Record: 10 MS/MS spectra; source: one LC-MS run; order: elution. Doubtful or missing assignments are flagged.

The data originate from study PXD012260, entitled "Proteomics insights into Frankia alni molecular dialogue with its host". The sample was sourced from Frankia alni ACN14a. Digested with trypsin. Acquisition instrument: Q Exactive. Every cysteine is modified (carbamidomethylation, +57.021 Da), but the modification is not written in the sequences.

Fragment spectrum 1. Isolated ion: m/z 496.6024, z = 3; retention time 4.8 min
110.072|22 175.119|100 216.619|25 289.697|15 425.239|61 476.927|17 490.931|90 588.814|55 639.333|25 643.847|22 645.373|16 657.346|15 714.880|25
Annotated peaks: 110.072 -> H immonium; 175.119 -> y1+; 425.239 -> b7++; 490.931 -> precursor-NH3+++; 588.814 -> b11++; 639.333 -> y6+; 657.346 -> b12++
Potential peptides:
* RRPPVQDGAAQHR 0.75
Measured neutral mass: 1486.785 Da

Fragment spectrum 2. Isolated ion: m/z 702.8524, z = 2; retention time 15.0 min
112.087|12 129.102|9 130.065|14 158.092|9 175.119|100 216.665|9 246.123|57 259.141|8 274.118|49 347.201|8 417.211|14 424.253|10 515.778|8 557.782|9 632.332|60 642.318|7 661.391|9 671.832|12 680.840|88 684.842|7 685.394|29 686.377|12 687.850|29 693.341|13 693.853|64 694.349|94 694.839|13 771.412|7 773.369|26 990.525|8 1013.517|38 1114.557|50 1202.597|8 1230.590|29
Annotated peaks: no assignments
Potential peptides: none found
Measured neutral mass: 1403.690 Da

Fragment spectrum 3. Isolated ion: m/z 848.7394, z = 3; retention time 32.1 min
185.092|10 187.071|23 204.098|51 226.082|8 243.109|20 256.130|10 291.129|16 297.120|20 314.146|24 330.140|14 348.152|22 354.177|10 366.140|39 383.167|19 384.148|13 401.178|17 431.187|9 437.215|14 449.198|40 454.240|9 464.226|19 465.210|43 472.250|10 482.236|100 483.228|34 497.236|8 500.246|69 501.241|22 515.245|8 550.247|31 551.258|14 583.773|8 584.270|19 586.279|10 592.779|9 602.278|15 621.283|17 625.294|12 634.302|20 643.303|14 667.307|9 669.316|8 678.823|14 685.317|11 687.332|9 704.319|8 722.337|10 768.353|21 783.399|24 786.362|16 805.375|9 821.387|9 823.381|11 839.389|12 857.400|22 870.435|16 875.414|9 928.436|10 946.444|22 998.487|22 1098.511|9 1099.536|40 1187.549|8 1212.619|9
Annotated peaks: no assignments
Potential peptides: unknown
Measured neutral mass: 2543.196 Da

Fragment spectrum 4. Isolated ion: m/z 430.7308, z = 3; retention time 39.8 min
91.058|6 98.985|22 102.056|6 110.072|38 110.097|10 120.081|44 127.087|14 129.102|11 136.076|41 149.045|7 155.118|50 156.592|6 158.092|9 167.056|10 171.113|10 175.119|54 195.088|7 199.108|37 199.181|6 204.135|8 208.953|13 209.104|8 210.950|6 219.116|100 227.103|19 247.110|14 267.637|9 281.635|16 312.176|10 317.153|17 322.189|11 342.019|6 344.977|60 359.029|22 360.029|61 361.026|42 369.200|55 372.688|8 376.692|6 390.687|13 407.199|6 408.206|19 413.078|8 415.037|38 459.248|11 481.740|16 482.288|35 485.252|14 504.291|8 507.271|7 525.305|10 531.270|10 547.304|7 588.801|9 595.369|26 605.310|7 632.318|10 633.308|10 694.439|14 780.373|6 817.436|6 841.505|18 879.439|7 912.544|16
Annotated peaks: no assignments
Potential peptides: unassigned
Measured neutral mass: 1289.171 Da

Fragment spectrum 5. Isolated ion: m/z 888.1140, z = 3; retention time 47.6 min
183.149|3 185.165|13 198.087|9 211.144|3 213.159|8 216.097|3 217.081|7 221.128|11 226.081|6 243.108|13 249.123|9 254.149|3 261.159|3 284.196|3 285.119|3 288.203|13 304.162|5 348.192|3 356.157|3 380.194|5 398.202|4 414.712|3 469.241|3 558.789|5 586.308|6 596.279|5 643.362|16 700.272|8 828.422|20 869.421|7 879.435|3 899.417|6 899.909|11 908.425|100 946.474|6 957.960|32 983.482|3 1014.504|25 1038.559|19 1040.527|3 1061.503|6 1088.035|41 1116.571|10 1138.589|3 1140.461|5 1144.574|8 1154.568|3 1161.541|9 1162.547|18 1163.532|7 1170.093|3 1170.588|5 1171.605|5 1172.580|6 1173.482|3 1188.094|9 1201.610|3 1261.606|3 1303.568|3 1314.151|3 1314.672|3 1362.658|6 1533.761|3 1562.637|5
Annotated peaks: no assignments
Potential peptides: no peptide assigned
Measured neutral mass: 2661.320 Da

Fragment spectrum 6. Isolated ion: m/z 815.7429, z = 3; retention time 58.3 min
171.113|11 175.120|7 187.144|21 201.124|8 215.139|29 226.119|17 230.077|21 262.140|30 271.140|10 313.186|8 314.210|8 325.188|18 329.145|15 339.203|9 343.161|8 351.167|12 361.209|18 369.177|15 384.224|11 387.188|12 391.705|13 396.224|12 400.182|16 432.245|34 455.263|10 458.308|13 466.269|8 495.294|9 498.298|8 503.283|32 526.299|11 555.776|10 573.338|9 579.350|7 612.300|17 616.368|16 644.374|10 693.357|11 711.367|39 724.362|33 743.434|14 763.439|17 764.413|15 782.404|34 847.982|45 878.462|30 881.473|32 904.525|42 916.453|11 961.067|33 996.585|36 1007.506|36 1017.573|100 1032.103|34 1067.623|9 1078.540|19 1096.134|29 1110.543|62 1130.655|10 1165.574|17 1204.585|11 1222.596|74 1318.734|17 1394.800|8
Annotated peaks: no assignments
Potential peptides: unidentified
Measured neutral mass: 2444.207 Da
Several fragments fit a peptide of similar m/z: AALGAAAILGSRPELAGLAVADVLAR, charge 3, m/z 816.14; its peaks: 175.120 -> y1+; 313.186 -> b4+; 384.224 -> b5+; 455.263 -> b6+; 458.308 -> y4+; 526.299 -> b7+; 573.338 -> y5+; 644.374 -> y6+; 1394.800 -> y14+

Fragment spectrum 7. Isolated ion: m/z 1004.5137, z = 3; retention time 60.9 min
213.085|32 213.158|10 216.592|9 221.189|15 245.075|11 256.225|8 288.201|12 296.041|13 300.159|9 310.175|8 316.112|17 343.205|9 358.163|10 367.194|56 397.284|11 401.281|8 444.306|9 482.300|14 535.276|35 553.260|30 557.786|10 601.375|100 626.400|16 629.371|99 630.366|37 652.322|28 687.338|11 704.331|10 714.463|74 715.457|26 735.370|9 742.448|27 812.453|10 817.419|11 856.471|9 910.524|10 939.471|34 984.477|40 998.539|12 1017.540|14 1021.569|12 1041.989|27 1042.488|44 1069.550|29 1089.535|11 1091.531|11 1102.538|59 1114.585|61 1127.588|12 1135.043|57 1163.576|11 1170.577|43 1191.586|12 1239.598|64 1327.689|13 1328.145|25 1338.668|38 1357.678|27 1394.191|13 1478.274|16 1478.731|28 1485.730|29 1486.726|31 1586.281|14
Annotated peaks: no assignments
Potential peptides: none found
Measured neutral mass: 3010.519 Da

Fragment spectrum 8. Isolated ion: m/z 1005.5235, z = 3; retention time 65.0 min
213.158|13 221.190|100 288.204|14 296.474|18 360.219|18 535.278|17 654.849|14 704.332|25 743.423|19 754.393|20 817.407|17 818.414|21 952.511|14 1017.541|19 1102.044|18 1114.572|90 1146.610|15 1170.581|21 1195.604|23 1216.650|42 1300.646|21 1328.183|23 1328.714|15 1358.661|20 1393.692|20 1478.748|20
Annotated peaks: no assignments
Potential peptides: no peptide assigned
Measured neutral mass: 3013.549 Da

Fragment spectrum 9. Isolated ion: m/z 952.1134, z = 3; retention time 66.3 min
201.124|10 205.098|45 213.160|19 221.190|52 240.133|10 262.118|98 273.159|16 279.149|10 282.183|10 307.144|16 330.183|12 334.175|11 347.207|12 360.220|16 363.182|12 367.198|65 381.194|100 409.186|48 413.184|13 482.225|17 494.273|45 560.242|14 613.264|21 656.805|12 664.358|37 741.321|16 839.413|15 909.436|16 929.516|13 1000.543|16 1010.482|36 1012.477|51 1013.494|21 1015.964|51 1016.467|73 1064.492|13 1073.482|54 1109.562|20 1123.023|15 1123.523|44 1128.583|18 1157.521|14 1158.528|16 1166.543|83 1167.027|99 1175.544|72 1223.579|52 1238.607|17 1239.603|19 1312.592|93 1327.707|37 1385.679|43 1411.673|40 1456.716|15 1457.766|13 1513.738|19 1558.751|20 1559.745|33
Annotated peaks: no assignments
Potential peptides: no peptide assigned
Measured neutral mass: 2853.318 Da
Several fragments fit a peptide of similar m/z: GFGFISVDGGGSDVFVHYSAIQMDGYK, charge 3, m/z 951.78; its peaks: 205.098 -> b2+; 262.118 -> b3+; 367.198 -> y3+; 409.186 -> b4+; 482.225 -> y4+; 613.264 -> y5+; 741.321 -> y6+; 1012.477 -> y9+; 1175.544 -> y10+; 1312.592 -> y11+; 1411.673 -> y12+

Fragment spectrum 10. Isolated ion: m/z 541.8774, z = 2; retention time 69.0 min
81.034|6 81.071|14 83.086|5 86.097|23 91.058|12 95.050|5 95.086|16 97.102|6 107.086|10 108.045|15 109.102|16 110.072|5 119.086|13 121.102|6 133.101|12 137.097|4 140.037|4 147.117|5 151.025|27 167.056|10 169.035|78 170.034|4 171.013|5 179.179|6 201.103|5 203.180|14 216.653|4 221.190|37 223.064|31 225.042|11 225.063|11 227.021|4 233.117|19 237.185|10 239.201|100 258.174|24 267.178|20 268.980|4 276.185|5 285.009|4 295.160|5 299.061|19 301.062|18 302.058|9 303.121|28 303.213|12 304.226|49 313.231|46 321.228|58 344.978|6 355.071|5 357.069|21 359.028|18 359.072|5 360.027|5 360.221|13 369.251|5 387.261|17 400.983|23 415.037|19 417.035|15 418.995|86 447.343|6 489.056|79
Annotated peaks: no assignments
Potential peptides: not identified
Measured neutral mass: 1081.740 Da